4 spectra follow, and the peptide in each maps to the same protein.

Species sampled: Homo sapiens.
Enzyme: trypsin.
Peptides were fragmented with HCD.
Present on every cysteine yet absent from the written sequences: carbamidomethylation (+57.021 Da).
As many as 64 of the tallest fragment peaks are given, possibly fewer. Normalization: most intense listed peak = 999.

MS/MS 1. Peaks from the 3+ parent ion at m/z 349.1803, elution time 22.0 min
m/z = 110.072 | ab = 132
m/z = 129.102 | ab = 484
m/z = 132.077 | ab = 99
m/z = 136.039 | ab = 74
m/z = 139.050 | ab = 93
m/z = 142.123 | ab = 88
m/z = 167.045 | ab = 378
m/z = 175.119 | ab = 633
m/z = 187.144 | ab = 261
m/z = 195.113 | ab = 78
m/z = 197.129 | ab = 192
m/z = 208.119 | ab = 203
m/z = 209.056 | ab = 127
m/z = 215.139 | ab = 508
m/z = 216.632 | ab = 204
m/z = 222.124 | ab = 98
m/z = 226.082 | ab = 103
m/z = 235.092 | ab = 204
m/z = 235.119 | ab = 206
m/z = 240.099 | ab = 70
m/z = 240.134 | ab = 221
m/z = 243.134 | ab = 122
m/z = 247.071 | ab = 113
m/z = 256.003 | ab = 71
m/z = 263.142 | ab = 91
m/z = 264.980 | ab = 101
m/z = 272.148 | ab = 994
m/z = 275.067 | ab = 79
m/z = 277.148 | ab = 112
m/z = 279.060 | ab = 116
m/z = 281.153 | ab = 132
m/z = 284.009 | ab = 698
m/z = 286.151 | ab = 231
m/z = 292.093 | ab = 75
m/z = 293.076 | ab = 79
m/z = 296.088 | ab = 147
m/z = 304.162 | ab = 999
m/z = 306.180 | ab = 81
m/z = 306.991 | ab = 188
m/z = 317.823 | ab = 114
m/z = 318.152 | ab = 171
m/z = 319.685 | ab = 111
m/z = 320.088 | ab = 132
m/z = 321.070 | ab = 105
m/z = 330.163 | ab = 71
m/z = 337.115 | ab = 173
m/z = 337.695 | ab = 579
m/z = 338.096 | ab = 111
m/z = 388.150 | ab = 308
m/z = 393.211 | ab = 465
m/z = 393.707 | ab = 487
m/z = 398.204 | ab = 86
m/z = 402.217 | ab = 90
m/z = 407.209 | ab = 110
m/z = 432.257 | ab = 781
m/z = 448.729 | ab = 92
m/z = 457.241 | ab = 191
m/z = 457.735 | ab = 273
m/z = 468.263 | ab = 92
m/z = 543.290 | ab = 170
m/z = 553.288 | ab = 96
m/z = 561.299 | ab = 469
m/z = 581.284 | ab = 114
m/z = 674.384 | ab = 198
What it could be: {"NQELEKER": "99%"}
Assigned peaks: y1+ 175.119, y3-NH3++ 208.119, int. EL-CO 215.139, y3++ 216.632, b2-NH3+ 226.082, int. EL 243.134, y4-H2O++ 272.148, y4++ 281.153, y2-H2O+ 286.151, y2+ 304.162, y5++ 337.695, y6-H2O++ 393.211, y6-NH3++ 393.707, y6++ 402.217, y3+ 432.257, y7-H2O++ 457.241, y7-NH3++ 457.735, y4-H2O+ 543.290, y4+ 561.299, y5+ 674.384

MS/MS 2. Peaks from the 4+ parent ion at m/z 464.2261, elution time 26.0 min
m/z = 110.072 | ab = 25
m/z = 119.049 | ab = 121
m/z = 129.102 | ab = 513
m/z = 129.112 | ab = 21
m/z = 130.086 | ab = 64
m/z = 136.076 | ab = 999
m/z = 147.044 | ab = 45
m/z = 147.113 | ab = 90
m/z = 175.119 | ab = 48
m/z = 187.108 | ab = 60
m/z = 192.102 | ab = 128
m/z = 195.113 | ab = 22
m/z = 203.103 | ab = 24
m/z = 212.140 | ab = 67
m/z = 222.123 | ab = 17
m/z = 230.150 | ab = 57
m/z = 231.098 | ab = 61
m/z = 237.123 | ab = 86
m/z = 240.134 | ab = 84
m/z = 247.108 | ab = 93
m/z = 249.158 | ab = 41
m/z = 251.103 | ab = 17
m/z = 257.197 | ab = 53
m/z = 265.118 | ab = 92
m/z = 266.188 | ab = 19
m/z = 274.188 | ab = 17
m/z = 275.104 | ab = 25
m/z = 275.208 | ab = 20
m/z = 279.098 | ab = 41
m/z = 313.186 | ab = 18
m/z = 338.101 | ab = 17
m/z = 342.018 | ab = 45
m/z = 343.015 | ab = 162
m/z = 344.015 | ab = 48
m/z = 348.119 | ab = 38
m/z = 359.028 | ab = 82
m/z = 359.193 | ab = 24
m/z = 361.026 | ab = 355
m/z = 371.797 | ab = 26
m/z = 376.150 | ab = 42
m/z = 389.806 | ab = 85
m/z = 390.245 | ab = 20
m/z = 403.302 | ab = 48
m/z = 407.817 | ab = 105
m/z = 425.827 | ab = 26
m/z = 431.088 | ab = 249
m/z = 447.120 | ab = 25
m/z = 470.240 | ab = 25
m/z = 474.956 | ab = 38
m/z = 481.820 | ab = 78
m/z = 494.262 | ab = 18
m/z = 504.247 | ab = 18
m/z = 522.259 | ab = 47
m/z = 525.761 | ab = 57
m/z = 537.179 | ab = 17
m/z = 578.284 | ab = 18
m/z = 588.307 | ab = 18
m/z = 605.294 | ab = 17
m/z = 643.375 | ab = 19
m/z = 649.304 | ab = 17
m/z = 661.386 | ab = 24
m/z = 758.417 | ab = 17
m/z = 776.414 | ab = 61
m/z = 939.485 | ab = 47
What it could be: {"YTKEYTEYN(deam)EEKKK": "99%"}
Assigned peaks: y1-H2O+ 129.102, y1-NH3+ 130.086, Y immonium 136.076, y1+ 147.113, a2+ 237.123, b2-H2O+ 247.108, y2-H2O+ 257.197, b2+ 265.118, y2+ 275.208, int. TKE 359.193, y3+ 403.302, y7++ 470.240, a4+ 494.262, b4-H2O+ 504.247, b4+ 522.259, y8-H2O++ 525.761, y5-H2O+ 643.375, y5+ 661.386, y6-H2O+ 758.417, y6+ 776.414, y7+ 939.485

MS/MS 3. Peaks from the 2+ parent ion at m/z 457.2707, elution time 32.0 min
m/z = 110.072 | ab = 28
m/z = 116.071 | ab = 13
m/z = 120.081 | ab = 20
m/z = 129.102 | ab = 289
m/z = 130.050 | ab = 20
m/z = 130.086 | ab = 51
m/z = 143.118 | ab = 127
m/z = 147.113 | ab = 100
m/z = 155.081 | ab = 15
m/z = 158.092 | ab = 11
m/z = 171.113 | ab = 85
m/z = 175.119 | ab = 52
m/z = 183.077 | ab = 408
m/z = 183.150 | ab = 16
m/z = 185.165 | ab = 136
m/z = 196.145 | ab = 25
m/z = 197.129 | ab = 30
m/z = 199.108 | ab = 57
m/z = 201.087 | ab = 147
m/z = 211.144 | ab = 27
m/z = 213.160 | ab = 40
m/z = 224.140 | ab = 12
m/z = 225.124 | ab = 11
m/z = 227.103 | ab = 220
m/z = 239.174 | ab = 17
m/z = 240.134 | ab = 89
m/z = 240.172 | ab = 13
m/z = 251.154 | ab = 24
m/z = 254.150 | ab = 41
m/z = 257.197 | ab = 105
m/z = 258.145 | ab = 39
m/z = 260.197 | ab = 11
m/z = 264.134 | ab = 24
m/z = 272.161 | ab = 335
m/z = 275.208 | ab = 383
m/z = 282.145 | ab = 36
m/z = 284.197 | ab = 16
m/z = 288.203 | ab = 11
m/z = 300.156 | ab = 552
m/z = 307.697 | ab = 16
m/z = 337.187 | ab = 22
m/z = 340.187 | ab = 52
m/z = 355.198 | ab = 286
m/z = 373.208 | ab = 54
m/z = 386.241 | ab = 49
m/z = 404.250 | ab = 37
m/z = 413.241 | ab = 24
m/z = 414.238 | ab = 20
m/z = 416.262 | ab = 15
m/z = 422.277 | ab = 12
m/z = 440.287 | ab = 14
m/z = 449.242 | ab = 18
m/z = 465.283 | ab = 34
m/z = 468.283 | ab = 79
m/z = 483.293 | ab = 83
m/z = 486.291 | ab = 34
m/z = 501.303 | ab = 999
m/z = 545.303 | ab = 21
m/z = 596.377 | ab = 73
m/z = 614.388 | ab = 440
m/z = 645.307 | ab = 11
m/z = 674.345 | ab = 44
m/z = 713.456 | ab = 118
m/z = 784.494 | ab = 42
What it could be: {"(ac)-SAVIPEKK": "99%"}
Assigned peaks: y1-H2O+ 129.102, b1+ 130.050, y1-NH3+ 130.086, int. AV-CO 143.118, y1+ 147.113, int. AV 171.113, b2-H2O+ 183.077, int. IP-CO 183.150, int. VI-CO 185.165, int. PE-CO 199.108, b2+ 201.087, int. IP 211.144, int. VI 213.160, int. PE 227.103, int. EK-H2O 240.134, y4++ 251.154, y2-H2O+ 257.197, int. EK 258.145, a3+ 272.161, y2+ 275.208, b3-H2O+ 282.145, int. AVI 284.197, b3+ 300.156, y5++ 307.697, int. PEK-H2O 337.187, int. IPE 340.187, int. PEK 355.198, y3-H2O+ 386.241, y3+ 404.250, b4+ 413.241, int. IPEK 468.283, y4-H2O+ 483.293, y4+ 501.303, y5-H2O+ 596.377, y5+ 614.388, y6+ 713.456, y7+ 784.494

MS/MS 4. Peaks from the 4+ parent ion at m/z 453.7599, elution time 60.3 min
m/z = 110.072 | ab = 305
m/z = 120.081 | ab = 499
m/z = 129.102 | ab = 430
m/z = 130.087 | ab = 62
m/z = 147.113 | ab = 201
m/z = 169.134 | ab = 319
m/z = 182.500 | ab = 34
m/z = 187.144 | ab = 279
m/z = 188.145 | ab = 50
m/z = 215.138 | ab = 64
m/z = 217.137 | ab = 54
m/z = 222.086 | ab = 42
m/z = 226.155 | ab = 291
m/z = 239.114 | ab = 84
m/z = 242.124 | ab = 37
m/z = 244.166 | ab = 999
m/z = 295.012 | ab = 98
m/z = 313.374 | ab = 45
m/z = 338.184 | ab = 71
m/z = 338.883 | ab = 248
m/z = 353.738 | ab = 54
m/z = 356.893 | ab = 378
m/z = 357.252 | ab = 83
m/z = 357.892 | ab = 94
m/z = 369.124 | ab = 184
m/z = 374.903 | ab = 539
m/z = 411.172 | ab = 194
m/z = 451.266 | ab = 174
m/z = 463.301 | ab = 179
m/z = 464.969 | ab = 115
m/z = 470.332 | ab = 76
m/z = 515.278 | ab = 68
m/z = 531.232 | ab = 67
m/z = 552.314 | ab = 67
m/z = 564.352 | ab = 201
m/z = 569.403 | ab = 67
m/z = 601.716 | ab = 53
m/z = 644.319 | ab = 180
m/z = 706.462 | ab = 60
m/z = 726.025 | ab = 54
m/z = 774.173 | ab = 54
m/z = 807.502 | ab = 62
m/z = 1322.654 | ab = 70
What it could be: {"LMRNEFTITHVLIPK": "99%"}
Assigned peaks: H immonium 110.072, F immonium 120.081, y1-H2O+ 129.102, y1-NH3+ 130.087, y1+ 147.113, a2+ 217.137, y2-H2O+ 226.155, y2+ 244.166, int. THV 338.184, y6++ 353.738, y3+ 357.252, int. ITHV 451.266, int. HVLI 463.301, y4+ 470.332, b4+ 515.278, int. MRNE 531.232, y5+ 569.403, b5+ 644.319, y6+ 706.462, y7+ 807.502

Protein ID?
STAM-binding protein (STAMBP, O95630).

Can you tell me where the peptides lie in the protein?
SAVIPEKK (82-89), YTKEYTEYNEEKKK (114-127), NQELEKER (171-178), LMRNEFTITHVLIPK (289-303).

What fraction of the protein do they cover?
45 of its 424 residues (11%).